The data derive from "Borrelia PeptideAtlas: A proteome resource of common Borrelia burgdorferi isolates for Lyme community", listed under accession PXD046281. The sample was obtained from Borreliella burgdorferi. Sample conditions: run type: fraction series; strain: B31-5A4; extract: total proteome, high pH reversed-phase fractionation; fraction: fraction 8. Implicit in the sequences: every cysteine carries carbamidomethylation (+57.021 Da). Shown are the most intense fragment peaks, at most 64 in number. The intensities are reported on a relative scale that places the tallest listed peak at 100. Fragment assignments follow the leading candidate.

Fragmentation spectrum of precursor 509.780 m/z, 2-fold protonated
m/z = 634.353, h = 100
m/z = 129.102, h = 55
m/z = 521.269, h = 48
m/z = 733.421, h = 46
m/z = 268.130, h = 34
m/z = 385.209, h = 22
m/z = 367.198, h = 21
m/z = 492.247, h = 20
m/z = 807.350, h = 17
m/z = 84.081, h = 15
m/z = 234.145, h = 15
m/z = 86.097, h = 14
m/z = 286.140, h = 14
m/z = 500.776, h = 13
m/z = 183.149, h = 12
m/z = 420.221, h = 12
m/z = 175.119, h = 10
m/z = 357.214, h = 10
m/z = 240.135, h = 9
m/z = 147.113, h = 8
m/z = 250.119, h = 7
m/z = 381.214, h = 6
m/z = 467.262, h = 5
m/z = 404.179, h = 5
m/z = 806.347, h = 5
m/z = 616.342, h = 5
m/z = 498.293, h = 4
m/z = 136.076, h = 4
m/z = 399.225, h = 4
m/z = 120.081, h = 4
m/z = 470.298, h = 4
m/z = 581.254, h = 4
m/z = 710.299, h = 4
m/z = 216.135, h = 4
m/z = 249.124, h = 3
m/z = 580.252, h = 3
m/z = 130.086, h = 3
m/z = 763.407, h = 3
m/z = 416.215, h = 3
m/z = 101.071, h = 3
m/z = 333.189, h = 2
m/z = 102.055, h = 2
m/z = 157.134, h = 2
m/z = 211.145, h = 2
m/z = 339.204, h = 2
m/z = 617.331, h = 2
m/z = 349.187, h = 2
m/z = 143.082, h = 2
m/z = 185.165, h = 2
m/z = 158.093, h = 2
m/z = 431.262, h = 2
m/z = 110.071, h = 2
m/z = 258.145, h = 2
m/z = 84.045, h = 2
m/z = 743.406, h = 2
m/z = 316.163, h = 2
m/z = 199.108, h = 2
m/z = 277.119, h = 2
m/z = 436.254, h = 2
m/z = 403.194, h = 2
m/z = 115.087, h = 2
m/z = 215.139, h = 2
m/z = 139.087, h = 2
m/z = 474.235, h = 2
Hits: no reliable match
Precursor neutral mass: 1017.545 Da